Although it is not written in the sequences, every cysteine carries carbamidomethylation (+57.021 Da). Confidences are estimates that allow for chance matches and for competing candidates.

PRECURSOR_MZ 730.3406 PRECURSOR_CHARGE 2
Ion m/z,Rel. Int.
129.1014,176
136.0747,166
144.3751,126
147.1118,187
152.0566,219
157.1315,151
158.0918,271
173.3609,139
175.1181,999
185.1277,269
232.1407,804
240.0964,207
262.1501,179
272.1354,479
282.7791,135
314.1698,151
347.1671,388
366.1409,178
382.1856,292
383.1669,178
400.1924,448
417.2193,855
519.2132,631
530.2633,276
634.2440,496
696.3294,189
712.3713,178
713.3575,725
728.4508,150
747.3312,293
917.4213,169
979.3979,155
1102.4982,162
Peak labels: y1 +R = 175.12; y2 +G = 232.14; y3 +N(deam) = 347.17; y5 +GD = 519.21; y6 +N(deam) = 634.24; y7 +I = 747.33; y9 +GL = 917.42; y11 +NA = 1102.50; b8 = 713.36; y1-NH3 = 158.09; b8-NH3 = 696.33
Possible peptides:
  GTAQNAGLIN(deam)GDN(deam)GR | confident
Modified residues: deamidation on N10 and deamidation on N13
Theoretical neutral mass: 1458.6699 Da
Precursor mass error: -2.2 ppm
Share of listed intensity explained: 49%
Bonds covered: 8 of 14
From protein: Endo-1,3(4)-beta-glucanase (PROFUN_04722, A0A2P6NFX0)
Taxon: Planoprotostelium fungivorum
Observed mass: 1458.667 Da
Residues the ladder does not order: G1-Q4, N5-A6, G7-L8, G11-D12

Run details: enzyme=trypsin. These spectra were measured on Q Exactive HF.